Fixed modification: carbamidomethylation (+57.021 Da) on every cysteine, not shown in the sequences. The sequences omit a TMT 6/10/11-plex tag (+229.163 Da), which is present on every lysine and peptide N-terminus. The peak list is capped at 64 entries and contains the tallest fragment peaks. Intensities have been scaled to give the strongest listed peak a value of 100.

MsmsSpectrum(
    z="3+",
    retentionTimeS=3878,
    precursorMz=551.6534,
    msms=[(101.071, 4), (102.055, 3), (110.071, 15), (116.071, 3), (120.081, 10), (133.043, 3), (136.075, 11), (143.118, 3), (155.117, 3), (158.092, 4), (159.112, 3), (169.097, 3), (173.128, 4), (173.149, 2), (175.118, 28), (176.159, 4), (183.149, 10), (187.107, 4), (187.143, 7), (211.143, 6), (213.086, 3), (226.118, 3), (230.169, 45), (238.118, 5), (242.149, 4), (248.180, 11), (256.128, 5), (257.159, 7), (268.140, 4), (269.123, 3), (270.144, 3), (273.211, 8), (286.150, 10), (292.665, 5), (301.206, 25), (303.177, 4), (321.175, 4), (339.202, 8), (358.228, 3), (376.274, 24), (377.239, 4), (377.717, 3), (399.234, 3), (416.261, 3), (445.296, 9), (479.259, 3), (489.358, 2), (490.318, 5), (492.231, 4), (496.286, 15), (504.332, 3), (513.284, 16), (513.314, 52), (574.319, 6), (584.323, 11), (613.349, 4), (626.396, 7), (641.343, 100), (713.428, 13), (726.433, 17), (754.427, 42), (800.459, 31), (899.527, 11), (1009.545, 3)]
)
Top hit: APDAGIVSSIPLQR, 99%
Calculated mass: 1651.9460 Da
Precursor mass error: -4.6 ppm
Matched intensity: 74%
Protein match: Coiled-coil domain-containing protein R3HCC1L (R3hcc1l, Q8BJM3)
Order taken from the database: P2-D3
Matched peaks: 101.071 = Q immonium | 158.092 = y1-NH3 | 159.112 = internal VS-CO | 169.097 = internal VS-H2O | 175.118 = y1 | 183.149 = internal IP-CO | 187.107 = internal VS | 211.143 = internal IP | 213.086 = internal PD | 230.169 = cleaved tag | 242.149 = internal LQ | 257.159 = y4^2+ | 273.211 = a1 | 286.150 = y2-NH3 | 301.206 = b1 | 303.177 = y2 | 339.202 = internal PLQ | 399.234 = y3-NH3 | 416.261 = y3 | 496.286 = y4-NH3 | 513.284 = b3 | 513.314 = y4 | 584.323 = b4 | 613.349 = a5 | 626.396 = y5 | 641.343 = b5 | 713.428 = y6 | 726.433 = a6 | 754.427 = b6 | 800.459 = y7 | 899.527 = y8 | 1009.545 = b9-H2O

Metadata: Species of origin: Mus musculus. Sample details: material: CD4+ T cell blasts; extract: streptavidin affinity purification; mixed: p110δ-AviTag vs control pull-down, unstimulated vs TCR-stimulated. Digest: trypsin. Which instrument and fragmentation? Q Exactive Plus and HCD.